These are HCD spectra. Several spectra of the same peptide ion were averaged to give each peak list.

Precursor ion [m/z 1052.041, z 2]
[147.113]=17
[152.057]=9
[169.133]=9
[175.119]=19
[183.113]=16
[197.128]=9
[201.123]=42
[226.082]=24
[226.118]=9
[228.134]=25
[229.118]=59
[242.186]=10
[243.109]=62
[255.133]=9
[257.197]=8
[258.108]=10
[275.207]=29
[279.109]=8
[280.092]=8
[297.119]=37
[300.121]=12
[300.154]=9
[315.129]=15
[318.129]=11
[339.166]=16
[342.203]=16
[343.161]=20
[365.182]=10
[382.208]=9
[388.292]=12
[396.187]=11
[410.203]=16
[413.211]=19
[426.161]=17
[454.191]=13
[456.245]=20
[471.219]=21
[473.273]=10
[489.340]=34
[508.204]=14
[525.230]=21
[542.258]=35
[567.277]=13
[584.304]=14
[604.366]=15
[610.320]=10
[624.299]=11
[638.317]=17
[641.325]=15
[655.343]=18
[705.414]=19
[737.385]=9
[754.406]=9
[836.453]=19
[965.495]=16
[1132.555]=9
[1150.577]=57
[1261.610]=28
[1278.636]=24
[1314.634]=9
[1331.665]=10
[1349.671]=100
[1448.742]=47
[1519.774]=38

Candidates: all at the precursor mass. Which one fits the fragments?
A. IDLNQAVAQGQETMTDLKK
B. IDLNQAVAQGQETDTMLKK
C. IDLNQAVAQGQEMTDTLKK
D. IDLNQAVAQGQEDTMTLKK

Chosen: C (IDLNQAVAQGQEMTDTLKK). b and y ions matched in the spectrum: 17 for A, 16 for B, 19 for C and 17 for D.

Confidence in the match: 99%
Marked peaks:
  147.113 y1
  275.207 y2
  388.292 y3
  489.340 y4
  604.366 y5
  705.414 y6
  836.453 y7
  965.495 y8
  1150.577 y10
  1278.636 y11
  1349.671 y12
  1448.742 y13
  1519.774 y14
  229.118 b2
  342.203 b3
  456.245 b4
  584.304 b5
  655.343 b6
  754.406 b7
  257.197 y2-H2O
  1261.610 y11-NH3
  1331.665 y12-H2O
  567.277 b5-NH3
  638.317 b6-NH3
  737.385 b7-NH3
  201.123 a2
  228.134 internal-LN
  242.186 internal-LK
  243.109 internal-NQ
  258.108 internal-QE
  297.119 internal-GQE-H2O
  300.121 internal-TDT-H2O
  315.129 internal-GQE
  318.129 internal-TDT
  343.161 internal-DLN
  413.211 internal-NQAV
  471.219 internal-DLNQ